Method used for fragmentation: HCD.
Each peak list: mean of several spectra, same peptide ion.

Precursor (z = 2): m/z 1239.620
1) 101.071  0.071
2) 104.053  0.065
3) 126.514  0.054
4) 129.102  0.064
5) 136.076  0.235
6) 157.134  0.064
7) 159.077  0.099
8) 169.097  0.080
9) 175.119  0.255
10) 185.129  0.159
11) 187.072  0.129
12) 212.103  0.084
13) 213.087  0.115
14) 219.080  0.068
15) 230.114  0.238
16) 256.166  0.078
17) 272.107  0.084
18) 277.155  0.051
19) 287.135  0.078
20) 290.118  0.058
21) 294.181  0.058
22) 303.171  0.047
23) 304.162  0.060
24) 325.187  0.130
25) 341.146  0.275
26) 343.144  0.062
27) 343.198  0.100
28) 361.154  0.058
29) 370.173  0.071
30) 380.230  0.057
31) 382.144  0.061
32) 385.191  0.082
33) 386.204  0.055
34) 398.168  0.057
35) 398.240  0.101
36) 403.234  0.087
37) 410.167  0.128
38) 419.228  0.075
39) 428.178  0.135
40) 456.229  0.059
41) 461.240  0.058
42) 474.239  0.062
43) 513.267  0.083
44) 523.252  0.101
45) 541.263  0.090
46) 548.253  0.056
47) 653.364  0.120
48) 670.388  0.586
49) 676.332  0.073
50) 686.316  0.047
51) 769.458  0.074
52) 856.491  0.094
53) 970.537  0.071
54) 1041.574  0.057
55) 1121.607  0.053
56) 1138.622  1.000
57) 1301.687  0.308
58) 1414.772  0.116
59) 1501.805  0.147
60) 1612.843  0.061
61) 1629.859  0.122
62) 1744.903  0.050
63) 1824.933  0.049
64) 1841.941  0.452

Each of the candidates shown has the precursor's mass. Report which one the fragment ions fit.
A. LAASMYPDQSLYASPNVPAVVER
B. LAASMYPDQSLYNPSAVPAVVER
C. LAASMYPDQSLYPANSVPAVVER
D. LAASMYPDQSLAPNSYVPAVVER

Candidate C. Matched b and y ions: 16 for A, 16 for B, 19 for C and 15 for D.

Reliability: near certain, 99%
What each peak is:
  101.071 Q immonium
  104.053 M immonium
  136.076 Y immonium
  157.134 a2
  159.077 internal AS
  169.097 internal PA
  175.119 y1
  185.129 b2
  212.103 internal AAS-18
  213.087 internal PD
  219.080 internal SM
  230.114 internal AAS
  256.166 b3
  272.107 internal ASM-18
  277.155 internal LY
  287.135 y2-17
  290.118 internal ASM
  304.162 y2
  325.187 b4-18
  341.146 internal PDQ
  343.198 b4
  361.154 internal AASM
  370.173 internal PANS
  382.144 internal SMY
  386.204 y3-17
  403.234 y3
  428.178 internal PDQS
  456.229 b5-18
  461.240 internal SLYP
  474.239 b5
  541.263 internal PDQSL
  653.364 y6-17
  670.388 y6
  769.458 y7
  856.491 y8
  970.537 y9
  1041.574 y10
  1121.607 y11-17
  1138.622 y11
  1301.687 y12
  1414.772 y13
  1501.805 y14
  1612.843 y15-17
  1629.859 y15
  1744.903 y16
  1841.941 y17